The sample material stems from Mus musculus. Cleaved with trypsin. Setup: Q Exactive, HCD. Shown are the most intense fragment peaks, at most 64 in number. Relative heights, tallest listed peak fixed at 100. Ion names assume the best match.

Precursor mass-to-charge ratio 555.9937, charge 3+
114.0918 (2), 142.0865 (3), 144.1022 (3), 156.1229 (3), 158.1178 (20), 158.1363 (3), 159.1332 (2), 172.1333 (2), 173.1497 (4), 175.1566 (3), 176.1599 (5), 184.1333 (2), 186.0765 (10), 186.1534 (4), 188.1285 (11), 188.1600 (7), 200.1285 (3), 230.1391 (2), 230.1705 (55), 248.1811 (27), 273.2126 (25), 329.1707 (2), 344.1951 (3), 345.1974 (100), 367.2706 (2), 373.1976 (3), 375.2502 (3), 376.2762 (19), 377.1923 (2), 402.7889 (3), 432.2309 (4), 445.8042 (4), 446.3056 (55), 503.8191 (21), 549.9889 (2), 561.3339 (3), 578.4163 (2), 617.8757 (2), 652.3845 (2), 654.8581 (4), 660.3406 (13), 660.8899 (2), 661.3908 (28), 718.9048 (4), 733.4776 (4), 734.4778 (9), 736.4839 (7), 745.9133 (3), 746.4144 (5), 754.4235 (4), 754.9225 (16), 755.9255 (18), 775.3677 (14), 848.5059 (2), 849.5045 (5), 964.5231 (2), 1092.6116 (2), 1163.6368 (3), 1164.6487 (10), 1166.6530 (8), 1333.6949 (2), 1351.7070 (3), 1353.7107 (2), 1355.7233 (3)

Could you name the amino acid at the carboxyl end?
Lysine, symbol K.

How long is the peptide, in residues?
9 residues.

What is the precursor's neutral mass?
(m/z − 1.00728) × 3 = 1664.959 Da.

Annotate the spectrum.
intact tag	230.1705
b(1)	345.1974
y(2)^2+	367.2706
y(1)	376.2762
y(3)^2+	402.7889
b(2)	432.2309
y(4)^2+	446.3056
y(5)^2+	503.8191
p-H2O^3+	549.9889
y(6)^2+	561.3339
y(7)^2+	617.8757
y(8)-H2O^2+	652.3845
b(4)	660.3406
y(8)^2+	661.3908
b(5)	775.3677

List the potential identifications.
[TMT6plex]-N[Deamidated]SLDDSAK[TMT6plex]K[TMT6plex]
ID confidence: 0.99

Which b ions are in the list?
b1, b2, b4 and b5.

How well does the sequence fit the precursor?
+2.4 ppm, based on a calculated m/z of 555.9924.

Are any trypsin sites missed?
1 altogether: after K8.

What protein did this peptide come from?
Signal peptidase complex subunit 2 (Spcs2, Q9CYN2), residues 58 to 66.